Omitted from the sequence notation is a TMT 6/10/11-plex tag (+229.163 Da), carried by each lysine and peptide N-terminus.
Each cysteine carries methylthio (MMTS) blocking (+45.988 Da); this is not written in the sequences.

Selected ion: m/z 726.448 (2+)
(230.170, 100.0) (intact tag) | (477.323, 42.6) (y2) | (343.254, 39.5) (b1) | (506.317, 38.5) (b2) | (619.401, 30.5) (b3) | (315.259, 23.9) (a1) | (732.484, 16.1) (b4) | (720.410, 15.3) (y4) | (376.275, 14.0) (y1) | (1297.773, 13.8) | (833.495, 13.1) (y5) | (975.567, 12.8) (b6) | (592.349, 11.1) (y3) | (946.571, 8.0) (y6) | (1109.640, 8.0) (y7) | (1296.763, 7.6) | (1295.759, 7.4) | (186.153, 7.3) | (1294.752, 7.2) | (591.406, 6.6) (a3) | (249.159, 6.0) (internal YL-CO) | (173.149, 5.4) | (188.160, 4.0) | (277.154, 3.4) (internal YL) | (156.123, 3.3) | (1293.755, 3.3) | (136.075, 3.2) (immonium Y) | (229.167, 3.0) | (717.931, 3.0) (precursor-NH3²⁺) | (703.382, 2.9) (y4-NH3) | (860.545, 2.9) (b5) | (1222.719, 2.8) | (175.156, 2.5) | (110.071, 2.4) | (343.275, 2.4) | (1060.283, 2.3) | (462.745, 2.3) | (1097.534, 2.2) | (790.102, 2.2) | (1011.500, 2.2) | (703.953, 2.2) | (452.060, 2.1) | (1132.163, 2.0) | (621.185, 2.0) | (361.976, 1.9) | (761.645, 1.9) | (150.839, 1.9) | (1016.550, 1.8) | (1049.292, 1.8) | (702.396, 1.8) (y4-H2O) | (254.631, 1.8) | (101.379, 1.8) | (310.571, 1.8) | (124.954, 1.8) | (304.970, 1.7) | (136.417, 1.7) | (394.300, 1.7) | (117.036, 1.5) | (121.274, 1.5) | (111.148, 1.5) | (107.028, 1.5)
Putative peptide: LYLIQDTK
Probability correct: 0.99
Chemical formula: C62[13C]8H116N12[15N]2O18
Backbone bonds with an ion: 7 of 7
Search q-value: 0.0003
Order not fixed by the main ion series: none

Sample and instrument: organism=Oryctolagus cuniculus. Experimental condition: strain: New Zealand White; material: left ventricular myocardium; tmt channels: daunorubicin-treated and saline control, 3 animals each. The digestion used trypsin. Acquisition details: instrument Q Exactive, fragmentation HCD.